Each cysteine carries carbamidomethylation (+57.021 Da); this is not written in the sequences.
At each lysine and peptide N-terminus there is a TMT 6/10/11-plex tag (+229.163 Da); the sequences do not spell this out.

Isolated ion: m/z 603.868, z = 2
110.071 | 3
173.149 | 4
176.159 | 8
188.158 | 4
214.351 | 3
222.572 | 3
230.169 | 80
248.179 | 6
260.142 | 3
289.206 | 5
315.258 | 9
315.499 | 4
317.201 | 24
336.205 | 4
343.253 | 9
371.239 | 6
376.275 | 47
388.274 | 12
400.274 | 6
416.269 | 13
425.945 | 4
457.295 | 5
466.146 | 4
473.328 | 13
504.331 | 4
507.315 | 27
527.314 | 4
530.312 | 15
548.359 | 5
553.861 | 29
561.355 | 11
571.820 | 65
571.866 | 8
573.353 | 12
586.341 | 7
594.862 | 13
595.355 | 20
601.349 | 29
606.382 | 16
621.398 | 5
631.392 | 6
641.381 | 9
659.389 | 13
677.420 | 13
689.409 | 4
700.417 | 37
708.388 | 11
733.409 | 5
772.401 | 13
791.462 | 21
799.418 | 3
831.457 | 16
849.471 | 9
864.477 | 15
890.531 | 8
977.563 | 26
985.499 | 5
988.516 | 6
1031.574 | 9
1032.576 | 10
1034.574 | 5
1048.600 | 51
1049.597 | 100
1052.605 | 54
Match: SVNAVMK
Reliability: very strong, 99%
Modifications: only the fixed ones; Monoisotopic mass: 1205.7208 Da; Matched intensity: 41%; Bond coverage: 6 of 6; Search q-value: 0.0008; Source protein: T-complex protein 1 subunit delta (CCT4, A0ABI7VRY6); Position in protein: 276-282; Taxon: Felis catus; Peptide ends: one end was not made by the enzyme
Assigned peaks: tag ion (230.169) | a1 (289.206) | b1 (317.201) | y1 (376.275) | a2 (388.274) | b2 (416.269) | y2 (507.315) | b3 (530.312) | a4 (573.353) | precursor-H2O++ (594.862) | precursor-NH3++ (595.355) | b4 (601.349) | y3 (606.382) | y4 (677.420) | b5 (700.417) | y5 (791.462) | b6 (831.457) | y6 (890.531)

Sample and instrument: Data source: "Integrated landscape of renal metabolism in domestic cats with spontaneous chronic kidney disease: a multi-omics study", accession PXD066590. Sample: Felis catus. Sample details: material: kidney cortex. Protein digestion was performed with trypsin. For these measurements the instrument was Orbitrap Fusion Lumos.